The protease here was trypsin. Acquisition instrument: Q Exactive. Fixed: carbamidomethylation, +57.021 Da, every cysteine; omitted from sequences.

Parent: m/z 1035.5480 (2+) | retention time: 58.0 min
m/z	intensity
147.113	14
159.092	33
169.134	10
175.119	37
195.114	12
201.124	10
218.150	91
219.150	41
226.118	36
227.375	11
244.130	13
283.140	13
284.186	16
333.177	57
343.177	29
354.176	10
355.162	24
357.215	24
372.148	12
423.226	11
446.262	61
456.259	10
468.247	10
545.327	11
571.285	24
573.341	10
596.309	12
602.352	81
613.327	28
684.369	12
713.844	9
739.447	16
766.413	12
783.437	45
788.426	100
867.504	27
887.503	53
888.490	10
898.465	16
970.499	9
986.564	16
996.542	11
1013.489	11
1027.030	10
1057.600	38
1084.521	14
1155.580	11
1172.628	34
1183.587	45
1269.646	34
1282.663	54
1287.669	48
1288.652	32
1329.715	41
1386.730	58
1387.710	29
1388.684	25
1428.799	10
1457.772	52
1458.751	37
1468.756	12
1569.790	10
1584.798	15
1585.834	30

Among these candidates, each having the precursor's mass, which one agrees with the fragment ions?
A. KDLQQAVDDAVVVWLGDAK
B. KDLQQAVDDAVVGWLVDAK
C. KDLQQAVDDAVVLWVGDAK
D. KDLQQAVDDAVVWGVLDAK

(D)
Totals of matched b and y ions: 22 for A, 23 for B, 22 for C and 26 for D.

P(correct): 0.99
Peak assignments:
ion	m/z
y1	147.11
imm W	159.09
y2-NH3	201.12
y2	218.15
b2-H2O	226.12
b2	244.13
y3	333.18
int. VWG	343.18
b3	357.22
y4	446.26
int. AVVW	456.26
b4-NH3	468.25
y5	545.33
b5-NH3	596.31
y6	602.35
b5	613.33
b6	684.37
b7-NH3	766.41
b7	783.44
y7	788.43
y8	887.50
b8	898.47
y9	986.56
b9	1013.49
parent-NH3++	1027.03
y10	1057.60
b10	1084.52
y11	1172.63
b11	1183.59
y12-H2O	1269.65
b12	1282.66
y12	1287.67
y13	1386.73
y14	1457.77
b13	1468.76
y15	1585.83